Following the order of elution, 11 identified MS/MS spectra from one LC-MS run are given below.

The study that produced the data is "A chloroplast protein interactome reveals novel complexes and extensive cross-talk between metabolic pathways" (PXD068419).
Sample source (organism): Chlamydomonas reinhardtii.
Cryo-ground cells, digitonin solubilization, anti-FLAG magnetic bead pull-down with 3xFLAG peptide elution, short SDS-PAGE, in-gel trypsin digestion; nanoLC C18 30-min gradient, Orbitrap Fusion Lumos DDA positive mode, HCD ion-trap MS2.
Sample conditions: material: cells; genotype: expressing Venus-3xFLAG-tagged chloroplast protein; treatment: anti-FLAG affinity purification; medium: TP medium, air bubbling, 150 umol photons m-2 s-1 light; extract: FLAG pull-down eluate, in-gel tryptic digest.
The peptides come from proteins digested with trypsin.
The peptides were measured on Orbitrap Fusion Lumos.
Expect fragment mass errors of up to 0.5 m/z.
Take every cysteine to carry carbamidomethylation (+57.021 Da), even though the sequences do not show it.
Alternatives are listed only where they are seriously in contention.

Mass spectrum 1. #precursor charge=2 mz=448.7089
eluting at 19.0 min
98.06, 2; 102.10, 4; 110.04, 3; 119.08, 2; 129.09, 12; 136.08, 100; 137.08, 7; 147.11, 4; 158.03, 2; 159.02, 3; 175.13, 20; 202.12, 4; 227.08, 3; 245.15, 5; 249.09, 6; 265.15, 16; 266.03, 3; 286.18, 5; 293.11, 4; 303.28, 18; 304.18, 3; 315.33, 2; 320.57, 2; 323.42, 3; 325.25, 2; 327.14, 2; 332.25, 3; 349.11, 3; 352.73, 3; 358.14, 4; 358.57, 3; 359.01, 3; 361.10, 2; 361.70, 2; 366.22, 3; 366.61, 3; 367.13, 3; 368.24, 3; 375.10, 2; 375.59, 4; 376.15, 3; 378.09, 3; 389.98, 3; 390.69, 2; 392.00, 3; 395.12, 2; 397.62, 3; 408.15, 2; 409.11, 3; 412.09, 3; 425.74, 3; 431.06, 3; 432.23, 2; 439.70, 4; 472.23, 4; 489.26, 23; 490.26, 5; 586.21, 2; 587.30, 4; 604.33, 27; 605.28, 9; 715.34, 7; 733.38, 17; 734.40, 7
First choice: YEDGEKR
Estimated probability: 99%
Modified residues: none; Bond coverage: 6 of 6
Marked peaks: 175.13 (y1), 265.15 (a2), 286.18 (y2-NH3), 293.11 (b2), 303.28 (y2), 408.15 (b3), 432.23 (y3), 472.23 (y4-NH3), 489.26 (y4), 490.26 (y4 13C), 587.30 (y5-NH3), 604.33 (y5), 605.28 (y5 13C), 715.34 (y6-H2O), 733.38 (y6), 734.40 (y6 13C)

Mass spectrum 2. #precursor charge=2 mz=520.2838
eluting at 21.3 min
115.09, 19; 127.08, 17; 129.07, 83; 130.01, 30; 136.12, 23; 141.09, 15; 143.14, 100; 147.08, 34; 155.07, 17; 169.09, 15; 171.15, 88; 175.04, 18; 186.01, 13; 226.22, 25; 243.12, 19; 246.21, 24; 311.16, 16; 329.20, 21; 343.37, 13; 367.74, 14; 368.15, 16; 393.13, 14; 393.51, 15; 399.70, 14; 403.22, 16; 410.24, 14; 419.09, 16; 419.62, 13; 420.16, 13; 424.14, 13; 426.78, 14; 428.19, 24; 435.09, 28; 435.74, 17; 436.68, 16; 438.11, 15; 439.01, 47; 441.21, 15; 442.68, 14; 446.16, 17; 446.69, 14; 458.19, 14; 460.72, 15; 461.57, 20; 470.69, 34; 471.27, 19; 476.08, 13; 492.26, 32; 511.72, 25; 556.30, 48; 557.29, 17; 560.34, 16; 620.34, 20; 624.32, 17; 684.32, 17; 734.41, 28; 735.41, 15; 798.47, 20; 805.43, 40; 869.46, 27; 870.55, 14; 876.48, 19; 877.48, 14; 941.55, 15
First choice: VAANKYM[Oxidation]VK
Estimated probability: 99%
Modified residues: oxidation on M7; Bond coverage: 8 of 8
Marked peaks: 129.07 (y1-H2O), 136.12 (imm. Y), 143.14 (a2), 147.08 (y1), 171.15 (b2), 246.21 (y2), 393.13 (y3), 399.70 (y6(2+)), 470.69 (y8(2+)), 556.30 (y4), 557.29 (y4 13C), 684.32 (y5), 798.47 (y6), 869.46 (y7), 870.55 (y7 13C), 876.48 (b8-NH3)

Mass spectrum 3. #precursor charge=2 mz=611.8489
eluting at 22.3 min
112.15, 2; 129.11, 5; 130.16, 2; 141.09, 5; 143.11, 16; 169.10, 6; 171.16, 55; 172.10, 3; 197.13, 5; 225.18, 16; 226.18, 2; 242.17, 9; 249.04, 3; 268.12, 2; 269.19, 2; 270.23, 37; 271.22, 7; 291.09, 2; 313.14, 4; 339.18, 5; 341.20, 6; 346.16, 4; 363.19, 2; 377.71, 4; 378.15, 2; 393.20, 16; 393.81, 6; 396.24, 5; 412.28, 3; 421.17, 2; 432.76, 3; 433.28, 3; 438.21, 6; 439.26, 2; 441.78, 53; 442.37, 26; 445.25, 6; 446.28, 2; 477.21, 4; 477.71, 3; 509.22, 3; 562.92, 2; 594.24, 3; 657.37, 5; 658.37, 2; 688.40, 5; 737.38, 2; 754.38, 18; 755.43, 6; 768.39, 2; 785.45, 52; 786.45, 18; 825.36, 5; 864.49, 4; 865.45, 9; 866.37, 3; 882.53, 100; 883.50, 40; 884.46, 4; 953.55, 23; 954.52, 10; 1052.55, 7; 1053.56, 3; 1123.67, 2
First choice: VAVAPPSRPGSGK
Estimated probability: 99%
Modified residues: none; Bond coverage: 8 of 12
Marked peaks: 129.11 (y1-H2O), 143.11 (a2), 171.16 (b2), 242.17 (a3), 270.23 (b3), 291.09 (y3), 341.20 (b4), 393.20 (y8(2+)), 438.21 (b5), 439.26 (b5 13C), 441.78 (y9(2+)), 445.25 (y5), 446.28 (y5 13C), 688.40 (y7), 768.39 (y8-NH3), 785.45 (y8), 786.45 (y8 13C), 864.49 (y9-H2O), 865.45 (y9-NH3), 866.37 (y9-NH3 13C), 882.53 (y9), 883.50 (y9 13C), 953.55 (y10), 954.52 (y10 13C), 1052.55 (y11), 1053.56 (y11 13C), 1123.67 (y12)

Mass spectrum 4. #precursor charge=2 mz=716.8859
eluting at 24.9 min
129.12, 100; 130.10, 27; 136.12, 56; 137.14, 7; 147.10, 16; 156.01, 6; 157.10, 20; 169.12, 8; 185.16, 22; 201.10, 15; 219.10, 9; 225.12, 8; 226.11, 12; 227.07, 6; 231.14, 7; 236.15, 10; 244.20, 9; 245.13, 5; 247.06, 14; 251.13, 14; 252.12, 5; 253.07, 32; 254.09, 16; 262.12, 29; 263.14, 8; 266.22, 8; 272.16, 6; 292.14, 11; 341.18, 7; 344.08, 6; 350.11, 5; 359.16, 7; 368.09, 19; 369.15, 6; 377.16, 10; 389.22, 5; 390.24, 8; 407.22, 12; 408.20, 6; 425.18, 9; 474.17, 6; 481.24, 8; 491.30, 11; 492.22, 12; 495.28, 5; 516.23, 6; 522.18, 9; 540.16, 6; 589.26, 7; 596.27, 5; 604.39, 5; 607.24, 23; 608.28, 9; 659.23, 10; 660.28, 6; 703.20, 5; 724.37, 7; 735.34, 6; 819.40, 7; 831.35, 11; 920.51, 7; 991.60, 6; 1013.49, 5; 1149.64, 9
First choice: SPVGTATGSALTTAAK
Estimated probability: 99%
Modified residues: none; Bond coverage: 10 of 15
Marked peaks: 129.12 (y1-H2O), 147.10 (y1), 157.10 (a2), 185.16 (b2), 201.10 (y2-NH3), 266.22 (b3-H2O), 272.16 (y3-NH3), 341.18 (b4), 390.24 (y4), 474.17 (y5-NH3), 491.30 (y5), 495.28 (b6-H2O), 596.27 (b7-H2O), 604.39 (y6), 819.40 (y9), 920.51 (y10), 991.60 (y11), 1149.64 (y13)

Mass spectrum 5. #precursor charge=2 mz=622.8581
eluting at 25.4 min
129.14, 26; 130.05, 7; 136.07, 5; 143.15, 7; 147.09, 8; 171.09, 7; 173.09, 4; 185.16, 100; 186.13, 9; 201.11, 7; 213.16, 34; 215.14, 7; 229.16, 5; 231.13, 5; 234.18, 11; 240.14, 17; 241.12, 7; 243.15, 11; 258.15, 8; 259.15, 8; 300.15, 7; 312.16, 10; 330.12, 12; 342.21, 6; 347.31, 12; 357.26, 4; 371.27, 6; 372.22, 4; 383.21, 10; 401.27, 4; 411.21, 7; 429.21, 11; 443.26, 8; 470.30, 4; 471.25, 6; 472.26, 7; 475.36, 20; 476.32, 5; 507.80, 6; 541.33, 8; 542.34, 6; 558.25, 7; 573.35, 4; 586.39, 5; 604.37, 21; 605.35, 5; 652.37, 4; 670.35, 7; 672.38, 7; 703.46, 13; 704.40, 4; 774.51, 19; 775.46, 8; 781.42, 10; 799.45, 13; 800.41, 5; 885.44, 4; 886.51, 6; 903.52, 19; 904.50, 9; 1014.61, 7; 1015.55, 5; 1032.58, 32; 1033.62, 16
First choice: VIEEAVEKLSK
Estimated probability: 99%
Modified residues: none; Bond coverage: 10 of 10
Marked peaks: 129.14 (y1-H2O), 147.09 (y1), 185.16 (a2), 213.16 (b2), 234.18 (y2), 342.21 (b3), 347.31 (y3), 443.26 (a4), 471.25 (b4), 475.36 (y4), 476.32 (y4 13C), 542.34 (b5), 573.35 (y10(2+)), 586.39 (y5-H2O), 604.37 (y5), 605.35 (y5 13C), 703.46 (y6), 704.40 (y6 13C), 774.51 (y7), 775.46 (y7 13C), 885.44 (y8-H2O), 886.51 (y8-NH3), 903.52 (y8), 904.50 (y8 13C), 1014.61 (y9-H2O), 1032.58 (y9), 1033.62 (y9 13C)

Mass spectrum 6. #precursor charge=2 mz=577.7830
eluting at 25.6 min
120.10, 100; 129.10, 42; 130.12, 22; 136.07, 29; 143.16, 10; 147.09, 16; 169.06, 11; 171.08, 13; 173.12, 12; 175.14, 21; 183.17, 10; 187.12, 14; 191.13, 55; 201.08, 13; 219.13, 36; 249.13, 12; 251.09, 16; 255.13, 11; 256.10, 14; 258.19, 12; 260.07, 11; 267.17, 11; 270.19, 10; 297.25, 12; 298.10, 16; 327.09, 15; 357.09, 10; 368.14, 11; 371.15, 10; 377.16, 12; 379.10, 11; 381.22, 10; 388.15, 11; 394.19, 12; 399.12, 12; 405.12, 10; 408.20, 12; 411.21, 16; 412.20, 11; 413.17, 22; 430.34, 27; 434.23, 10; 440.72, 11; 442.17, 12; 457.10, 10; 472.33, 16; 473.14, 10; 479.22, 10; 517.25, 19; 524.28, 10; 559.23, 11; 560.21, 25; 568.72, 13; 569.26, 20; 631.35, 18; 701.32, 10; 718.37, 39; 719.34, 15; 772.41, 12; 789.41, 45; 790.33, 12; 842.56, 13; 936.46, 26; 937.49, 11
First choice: AFFASNSPASR
Estimated probability: 99%
Modified residues: none; Bond coverage: 7 of 10
Marked peaks: 120.10 (imm. F), 175.14 (y1), 191.13 (a2), 201.08 (b2-H2O), 219.13 (b2), 430.34 (y4), 517.25 (y5), 524.28 (b5), 568.72 (p-H2O(2+)), 631.35 (y6), 701.32 (y7-NH3), 718.37 (y7), 719.34 (y7 13C), 772.41 (y8-NH3), 789.41 (y8), 790.33 (y8 13C), 936.46 (y9), 937.49 (y9 13C)

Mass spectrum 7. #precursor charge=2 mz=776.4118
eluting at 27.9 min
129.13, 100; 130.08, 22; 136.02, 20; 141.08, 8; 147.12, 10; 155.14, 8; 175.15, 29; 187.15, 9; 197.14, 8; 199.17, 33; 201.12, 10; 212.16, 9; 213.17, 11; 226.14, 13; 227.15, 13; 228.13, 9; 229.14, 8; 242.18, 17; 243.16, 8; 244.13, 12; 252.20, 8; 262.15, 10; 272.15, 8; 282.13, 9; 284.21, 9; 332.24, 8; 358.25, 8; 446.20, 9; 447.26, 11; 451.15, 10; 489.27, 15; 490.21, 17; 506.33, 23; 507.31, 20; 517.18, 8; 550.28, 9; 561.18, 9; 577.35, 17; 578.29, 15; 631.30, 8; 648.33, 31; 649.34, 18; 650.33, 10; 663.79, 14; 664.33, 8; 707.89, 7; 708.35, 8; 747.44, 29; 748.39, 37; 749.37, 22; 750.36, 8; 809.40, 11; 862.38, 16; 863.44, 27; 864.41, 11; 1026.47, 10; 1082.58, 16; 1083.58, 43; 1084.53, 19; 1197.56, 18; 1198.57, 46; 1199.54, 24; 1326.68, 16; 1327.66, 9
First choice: ILKDGYDVAAPYAR
Estimated probability: 99%
Modified residues: none; Bond coverage: 8 of 13
Marked peaks: 136.02 (imm. Y), 175.15 (y1), 199.17 (a2), 489.27 (y4-NH3), 506.33 (y4), 577.35 (y5), 631.30 (y6-NH3), 648.33 (y6), 747.44 (y7), 862.38 (y8), 1082.58 (y10), 1197.56 (y11)

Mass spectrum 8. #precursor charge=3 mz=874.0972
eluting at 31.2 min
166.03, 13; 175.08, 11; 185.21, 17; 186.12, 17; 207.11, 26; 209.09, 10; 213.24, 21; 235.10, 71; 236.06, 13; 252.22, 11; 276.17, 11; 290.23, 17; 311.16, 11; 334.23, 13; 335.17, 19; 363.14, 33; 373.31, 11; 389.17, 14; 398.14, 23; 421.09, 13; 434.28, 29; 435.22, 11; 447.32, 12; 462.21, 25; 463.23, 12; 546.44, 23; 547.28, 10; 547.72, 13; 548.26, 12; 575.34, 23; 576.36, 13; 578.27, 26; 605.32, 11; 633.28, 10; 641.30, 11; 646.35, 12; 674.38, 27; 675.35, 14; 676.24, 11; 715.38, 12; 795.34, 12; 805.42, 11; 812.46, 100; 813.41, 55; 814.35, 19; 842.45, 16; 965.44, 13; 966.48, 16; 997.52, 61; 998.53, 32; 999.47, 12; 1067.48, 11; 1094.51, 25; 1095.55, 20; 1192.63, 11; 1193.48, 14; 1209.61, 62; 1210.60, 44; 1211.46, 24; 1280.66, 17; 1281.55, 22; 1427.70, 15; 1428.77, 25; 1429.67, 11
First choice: GAPHVLVMCEVFAPDGKPHSTNTR
Estimated probability: 99%
Modified residues: only the fixed ones; Bond coverage: 15 of 23
Marked peaks: 175.08 (y1), 276.17 (y2), 335.17 (a4), 363.14 (b4), 434.28 (a5), 462.21 (b5), 547.72 (b10(2+)), 575.34 (b6), 578.27 (y5), 605.32 (y11(2+)), 641.30 (y12(2+)), 674.38 (b7), 675.35 (b7 13C), 715.38 (y6), 795.34 (y7-NH3), 805.42 (b8), 812.46 (y7 or b15(2+)), 965.44 (b9), 997.52 (y9), 998.53 (y9 13C), 1094.51 (b10), 1193.48 (b11), 1209.61 (y11), 1210.60 (y11 13C), 1280.66 (y12), 1427.70 (y13)

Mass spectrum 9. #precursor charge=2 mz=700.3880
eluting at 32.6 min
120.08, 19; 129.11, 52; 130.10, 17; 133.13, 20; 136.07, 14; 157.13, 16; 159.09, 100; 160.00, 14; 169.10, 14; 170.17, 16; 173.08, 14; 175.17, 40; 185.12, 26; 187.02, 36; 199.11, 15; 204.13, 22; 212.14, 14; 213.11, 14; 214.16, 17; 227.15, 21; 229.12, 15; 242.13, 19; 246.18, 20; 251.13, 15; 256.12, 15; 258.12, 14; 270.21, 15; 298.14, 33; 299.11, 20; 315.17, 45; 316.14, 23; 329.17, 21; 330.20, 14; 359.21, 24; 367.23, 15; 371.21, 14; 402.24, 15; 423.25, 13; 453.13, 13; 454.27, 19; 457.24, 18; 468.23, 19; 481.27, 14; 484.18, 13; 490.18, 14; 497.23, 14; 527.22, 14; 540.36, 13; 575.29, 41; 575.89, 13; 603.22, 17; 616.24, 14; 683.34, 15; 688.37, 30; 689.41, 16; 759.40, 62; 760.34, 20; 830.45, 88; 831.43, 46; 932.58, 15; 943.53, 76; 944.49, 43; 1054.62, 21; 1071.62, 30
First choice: AAWQLAAISELAR
Estimated probability: 99%
Modified residues: none; Bond coverage: 9 of 12
Marked peaks: 157.13 (y1-H2O), 159.09 (imm. W), 175.17 (y1), 229.12 (y2-NH3), 246.18 (y2), 329.17 (b3), 359.21 (y3), 457.24 (b4), 575.29 (y5), 688.37 (y6), 689.41 (y6 13C), 759.40 (y7), 760.34 (y7 13C), 830.45 (y8), 831.43 (y8 13C), 943.53 (y9), 944.49 (y9 13C), 1071.62 (y10)

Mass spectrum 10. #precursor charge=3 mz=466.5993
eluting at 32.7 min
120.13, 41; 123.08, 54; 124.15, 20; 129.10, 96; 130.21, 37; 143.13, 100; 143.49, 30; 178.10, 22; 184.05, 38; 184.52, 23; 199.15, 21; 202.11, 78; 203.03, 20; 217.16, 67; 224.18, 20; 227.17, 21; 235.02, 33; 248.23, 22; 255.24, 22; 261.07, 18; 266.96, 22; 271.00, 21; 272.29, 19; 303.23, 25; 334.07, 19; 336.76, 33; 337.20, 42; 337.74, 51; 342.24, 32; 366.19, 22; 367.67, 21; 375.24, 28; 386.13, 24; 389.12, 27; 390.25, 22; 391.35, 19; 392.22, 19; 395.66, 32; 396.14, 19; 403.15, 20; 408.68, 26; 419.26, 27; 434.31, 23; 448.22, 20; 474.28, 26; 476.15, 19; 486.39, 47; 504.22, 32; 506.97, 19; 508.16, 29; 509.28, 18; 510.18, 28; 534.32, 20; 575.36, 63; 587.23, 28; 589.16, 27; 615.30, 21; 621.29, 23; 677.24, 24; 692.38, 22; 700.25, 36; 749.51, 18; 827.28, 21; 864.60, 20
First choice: AAPFFDKLLFTK
Estimated probability: 99%
Modified residues: none; Bond coverage: 4 of 11
Marked peaks: 120.13 (imm. F), 143.13 (b2), 248.23 (y2), 395.66 (y3), 534.32 (b5), 864.60 (y7)

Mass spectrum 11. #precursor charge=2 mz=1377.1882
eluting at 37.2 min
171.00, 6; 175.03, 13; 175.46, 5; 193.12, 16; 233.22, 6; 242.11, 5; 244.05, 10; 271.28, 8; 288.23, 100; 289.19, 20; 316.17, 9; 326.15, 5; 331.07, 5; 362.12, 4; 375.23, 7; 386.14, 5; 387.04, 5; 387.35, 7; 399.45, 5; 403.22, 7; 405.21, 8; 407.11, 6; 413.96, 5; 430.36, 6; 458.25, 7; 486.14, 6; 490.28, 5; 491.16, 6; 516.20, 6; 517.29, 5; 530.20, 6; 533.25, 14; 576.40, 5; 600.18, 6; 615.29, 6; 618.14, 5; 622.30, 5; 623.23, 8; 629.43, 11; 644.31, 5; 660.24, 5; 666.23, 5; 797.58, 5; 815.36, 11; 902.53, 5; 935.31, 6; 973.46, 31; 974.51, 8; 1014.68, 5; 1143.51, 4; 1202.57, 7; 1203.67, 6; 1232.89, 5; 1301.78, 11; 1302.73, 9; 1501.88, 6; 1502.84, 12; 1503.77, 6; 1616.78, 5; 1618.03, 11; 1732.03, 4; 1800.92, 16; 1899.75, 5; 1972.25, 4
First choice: GYAGDMTSAVALDTVVNDASSVLIDIR
Estimated probability: 99%
Modified residues: none; Bond coverage: 13 of 26
Marked peaks: 175.03 (y1), 193.12 (a2), 288.23 (y2), 331.07 (b4-H2O), 386.14 (y3-NH3), 403.22 (y3), 516.20 (y4), 629.43 (y5), 797.58 (y7-H2O), 815.36 (y7), 902.53 (y8), 935.31 (b10-H2O), 973.46 (y9), 974.51 (y9 13C), 1202.57 (y11), 1203.67 (y11 13C), 1301.78 (y12), 1302.73 (y12 13C), 1501.88 (y14), 1616.78 (y15), 1800.92 (y17)